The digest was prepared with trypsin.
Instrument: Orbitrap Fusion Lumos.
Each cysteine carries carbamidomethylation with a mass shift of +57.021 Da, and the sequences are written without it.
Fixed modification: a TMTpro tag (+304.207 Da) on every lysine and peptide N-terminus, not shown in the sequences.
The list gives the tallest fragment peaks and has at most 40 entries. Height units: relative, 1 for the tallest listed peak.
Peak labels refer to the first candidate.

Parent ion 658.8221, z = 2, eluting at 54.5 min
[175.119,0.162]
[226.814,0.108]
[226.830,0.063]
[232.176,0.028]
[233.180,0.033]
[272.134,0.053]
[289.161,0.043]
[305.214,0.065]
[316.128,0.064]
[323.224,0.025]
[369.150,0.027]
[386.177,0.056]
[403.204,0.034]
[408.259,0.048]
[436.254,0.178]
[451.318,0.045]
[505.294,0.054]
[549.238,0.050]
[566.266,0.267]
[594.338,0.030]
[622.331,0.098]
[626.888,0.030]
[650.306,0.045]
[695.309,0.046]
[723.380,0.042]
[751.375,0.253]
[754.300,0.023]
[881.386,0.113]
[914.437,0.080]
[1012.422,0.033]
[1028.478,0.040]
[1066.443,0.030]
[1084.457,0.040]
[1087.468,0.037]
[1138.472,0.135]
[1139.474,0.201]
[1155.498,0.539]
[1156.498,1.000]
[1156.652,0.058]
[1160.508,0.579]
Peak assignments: 175.119 [y1]; 289.161 [y2]; 403.204 [y3]; 566.266 [y4]; 695.309 [y5]; 881.386 [y6]; 436.254 [b1]; 622.331 [b2]; 751.375 [b3]; 914.437 [b4]; 1028.478 [b5]; 272.134 [y2-NH3]; 386.177 [y3-NH3]; 549.238 [y4-NH3]; 408.259 [a1]; 594.338 [a2]; 723.380 [a3]; 650.306 [precursor-NH3 2+]; 305.214 [intact tag]
First choice: MWEYNNR
Confidence: 99%
Error: -0.6 ppm; Explained intensity: 35%; Backbone bonds with an ion: 6 of 6; Observed mass: 1315.630 Da